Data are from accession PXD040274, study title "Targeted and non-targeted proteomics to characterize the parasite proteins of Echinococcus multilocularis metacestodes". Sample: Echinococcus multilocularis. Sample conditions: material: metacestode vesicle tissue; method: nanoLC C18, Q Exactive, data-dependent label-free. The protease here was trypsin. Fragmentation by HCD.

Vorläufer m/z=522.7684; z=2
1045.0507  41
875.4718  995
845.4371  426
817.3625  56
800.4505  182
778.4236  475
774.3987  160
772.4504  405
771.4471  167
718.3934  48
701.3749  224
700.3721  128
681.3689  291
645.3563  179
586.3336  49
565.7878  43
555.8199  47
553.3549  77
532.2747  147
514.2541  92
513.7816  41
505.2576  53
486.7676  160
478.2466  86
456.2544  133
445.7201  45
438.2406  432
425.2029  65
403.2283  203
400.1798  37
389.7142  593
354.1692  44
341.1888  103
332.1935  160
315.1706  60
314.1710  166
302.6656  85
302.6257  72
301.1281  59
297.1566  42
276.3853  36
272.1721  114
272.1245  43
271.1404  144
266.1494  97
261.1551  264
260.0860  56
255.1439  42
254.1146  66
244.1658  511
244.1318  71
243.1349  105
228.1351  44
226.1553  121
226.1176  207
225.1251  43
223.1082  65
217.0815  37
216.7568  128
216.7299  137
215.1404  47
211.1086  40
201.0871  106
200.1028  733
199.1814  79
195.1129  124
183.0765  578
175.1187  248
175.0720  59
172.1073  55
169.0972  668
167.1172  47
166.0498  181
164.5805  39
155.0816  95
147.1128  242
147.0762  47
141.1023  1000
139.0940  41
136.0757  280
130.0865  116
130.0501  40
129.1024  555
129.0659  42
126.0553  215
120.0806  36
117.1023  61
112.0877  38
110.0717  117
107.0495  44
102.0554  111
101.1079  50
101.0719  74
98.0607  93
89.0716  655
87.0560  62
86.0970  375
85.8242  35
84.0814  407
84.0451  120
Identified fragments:
* 147.1128 = y1
* 261.1551 = y2
* 332.1935 = y3
* 403.2283 = y4
* 532.2747 = y5
* 645.3563 = y6
* 774.3987 = y7
* 845.4371 = y8
* 200.1028 = b2
* 271.1404 = b3
* 400.1798 = b4
* 129.1024 = y1-H2O
* 130.0865 = y1-NH3
* 244.1318 = y2-NH3
* 315.1706 = y3-NH3
* 478.2466 = y9-H2O 2+
* 183.0765 = b2-NH3
* 254.1146 = b3-NH3
* 172.1073 = a2
* 514.2541 = parent-NH3 2+
* 272.1245 = internal EAA
* 314.1710 = internal AEL
* 84.0451 = imm(E-H2O)
* 84.0814 = imm(K-NH3)
* 86.0970 = imm(L/I)
* 87.0560 = imm(N)
* 101.0719 = imm(Q)
* 101.1079 = imm(K)
* 102.0554 = imm(E)
Candidates, best first:
- AQAELEAANK (almost certain)
Mods: none
Elemental formula: C43H73N13O17
Mass error: -2.4 ppm
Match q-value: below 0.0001
From protein: Myosin heavy chain non muscle (EmuJ_000479300, A0A068Y5H6)
Taxon: Echinococcus multilocularis
Residues the ladder does not order: A1-Q2